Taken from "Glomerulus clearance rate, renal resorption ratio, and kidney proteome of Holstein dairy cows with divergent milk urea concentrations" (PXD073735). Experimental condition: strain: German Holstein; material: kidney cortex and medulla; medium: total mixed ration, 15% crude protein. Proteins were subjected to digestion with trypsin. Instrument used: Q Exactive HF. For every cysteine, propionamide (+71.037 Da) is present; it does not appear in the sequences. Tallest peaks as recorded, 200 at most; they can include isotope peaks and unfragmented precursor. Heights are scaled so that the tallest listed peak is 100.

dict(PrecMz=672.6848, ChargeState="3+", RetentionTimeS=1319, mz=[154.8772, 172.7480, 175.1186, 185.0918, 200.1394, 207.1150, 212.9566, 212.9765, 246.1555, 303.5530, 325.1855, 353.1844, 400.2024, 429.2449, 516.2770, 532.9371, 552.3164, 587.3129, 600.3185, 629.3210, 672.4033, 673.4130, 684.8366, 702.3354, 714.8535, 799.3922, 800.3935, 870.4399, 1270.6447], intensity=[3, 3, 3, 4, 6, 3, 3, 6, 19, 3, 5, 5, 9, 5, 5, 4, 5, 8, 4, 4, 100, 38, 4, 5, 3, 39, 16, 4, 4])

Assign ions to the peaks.
m/z 185.0918: internal-PS
m/z 200.1394: b2
m/z 325.1855: b7(2+)
m/z 353.1844: internal-PSPA
m/z 400.2024: y8(2+)
m/z 429.2449: y4
m/z 516.2770: y5
m/z 552.3164: b6
m/z 587.3129: y6
m/z 600.3185: b13-18(2+)
m/z 702.3354: y7
m/z 799.3922: y8
m/z 800.3935: y8 isotope
m/z 870.4399: y9
m/z 1270.6447: y13

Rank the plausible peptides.
AKPSPAPPPTTTAPDASGPQK, 99%

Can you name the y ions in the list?
y4, y5, y6, y7, y8, y9 and y13.